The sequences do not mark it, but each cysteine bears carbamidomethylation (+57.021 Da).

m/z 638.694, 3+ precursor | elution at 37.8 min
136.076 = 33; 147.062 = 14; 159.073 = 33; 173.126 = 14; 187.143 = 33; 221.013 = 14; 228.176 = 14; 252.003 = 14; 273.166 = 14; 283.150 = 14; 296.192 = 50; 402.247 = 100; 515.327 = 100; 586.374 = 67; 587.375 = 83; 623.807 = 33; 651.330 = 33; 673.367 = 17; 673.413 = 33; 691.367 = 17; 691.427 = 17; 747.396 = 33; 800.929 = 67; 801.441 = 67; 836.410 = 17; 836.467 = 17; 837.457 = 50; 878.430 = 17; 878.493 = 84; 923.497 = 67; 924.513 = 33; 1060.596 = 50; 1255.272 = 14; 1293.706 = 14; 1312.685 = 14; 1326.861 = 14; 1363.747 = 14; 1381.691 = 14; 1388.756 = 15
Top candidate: VTLPPLEQLSYSALLGGR (prob. 90%)
Elemental formula: C87H144N22O26; Theoretical neutral mass: 1913.0622 Da; Backbone bonds with an ion: 8 of 17; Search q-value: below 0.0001; Order not shown by the fragments: V1-L3, P4-Q8, L15-R18
Peak annotations: 402.247 -> y4; 515.327 -> y5; 878.493 -> b8; 586.374 -> y6; 800.929 -> y15++; 923.497 -> y9; 296.192 -> b3-H2O; 1060.596 -> b10-H2O; 136.076 -> imm. Y; 673.413 -> y7; 836.467 -> y8; 1388.756 -> y13-H2O; 173.126 -> a2

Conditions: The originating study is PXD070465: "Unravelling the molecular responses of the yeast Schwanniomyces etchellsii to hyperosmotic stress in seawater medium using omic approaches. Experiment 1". The sample: organism: Schwanniomyces etchellsii; strain: CECT 11406; material: yeast cells. Digestion of the proteins employed trypsin. The instrument in this experiment was TripleTOF 6600+.